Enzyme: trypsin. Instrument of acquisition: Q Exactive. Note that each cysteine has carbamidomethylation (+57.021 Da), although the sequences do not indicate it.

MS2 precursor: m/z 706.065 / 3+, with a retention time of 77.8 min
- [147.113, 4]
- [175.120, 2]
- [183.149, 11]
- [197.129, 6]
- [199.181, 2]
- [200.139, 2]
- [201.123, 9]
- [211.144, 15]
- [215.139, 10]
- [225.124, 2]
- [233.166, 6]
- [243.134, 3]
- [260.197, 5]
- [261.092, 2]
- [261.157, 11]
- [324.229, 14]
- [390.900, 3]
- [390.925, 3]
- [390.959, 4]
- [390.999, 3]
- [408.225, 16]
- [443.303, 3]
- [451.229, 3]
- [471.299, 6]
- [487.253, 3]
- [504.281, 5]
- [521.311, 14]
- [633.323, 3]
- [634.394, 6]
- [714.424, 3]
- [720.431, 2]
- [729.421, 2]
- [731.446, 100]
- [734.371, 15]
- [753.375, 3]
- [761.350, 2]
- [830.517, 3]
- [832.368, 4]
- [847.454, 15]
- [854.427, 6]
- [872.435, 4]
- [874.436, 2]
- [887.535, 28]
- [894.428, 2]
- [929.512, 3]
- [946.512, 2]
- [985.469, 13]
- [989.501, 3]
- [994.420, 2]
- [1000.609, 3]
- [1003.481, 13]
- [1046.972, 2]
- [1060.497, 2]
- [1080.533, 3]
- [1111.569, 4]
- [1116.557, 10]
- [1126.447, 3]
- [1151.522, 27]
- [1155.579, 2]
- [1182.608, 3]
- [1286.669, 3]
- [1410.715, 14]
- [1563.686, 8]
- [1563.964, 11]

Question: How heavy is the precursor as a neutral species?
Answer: From (m/z − 1.00728) × 3 we get 2115.173 Da.

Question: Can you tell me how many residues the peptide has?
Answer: 19 residues in total.

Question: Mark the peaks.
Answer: {"y_1 +K": 147.113, "y_2 +N": 261.157, "y_3 +F": 408.225, "y_4 +L": 521.311, "y_5 +L": 634.394, "y_6 +P": 731.446, "y_7 +V": 830.517, "y_8 +G": 887.535, "y_9 +L": 1000.609, "b_2 +EL": 243.134, "b_8": 872.435, "b_9 +M": 1003.481, "b_10 +L": 1116.557, "b_12 +LG": 1286.669, "y_4-NH3": 504.281, "y_6-NH3": 714.424, "b_2-H2O": 225.124, "b_7-H2O": 753.375, "b_8-H2O": 854.427, "b_9-H2O": 985.469, "a_2": 215.139, "PL-CO internal": 183.149, "VP internal": 197.129, "VT internal": 201.123, "PL internal": 211.144, "PLL internal": 324.229, "PLLF internal": 471.299}

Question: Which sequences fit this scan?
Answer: {"ELDEGKVTMLLGVPLLFNK": "99%"}

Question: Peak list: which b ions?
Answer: b2, b8, b9, b10 and b12.

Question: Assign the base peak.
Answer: Assignment for m/z 731.446: y_6, i.e. the last 6 residues (PLLFNK), charge 1+.

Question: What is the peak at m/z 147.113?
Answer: The ion y_1 gives the peak at m/z 147.113; it corresponds to the last residue (K), charge 1+.

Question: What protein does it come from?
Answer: AMP-binding enzyme (TPHV1_30059, A0A0B7GU23, Treponema phagedenis), residues 264 to 282; number of other genes with the same peptide: 1.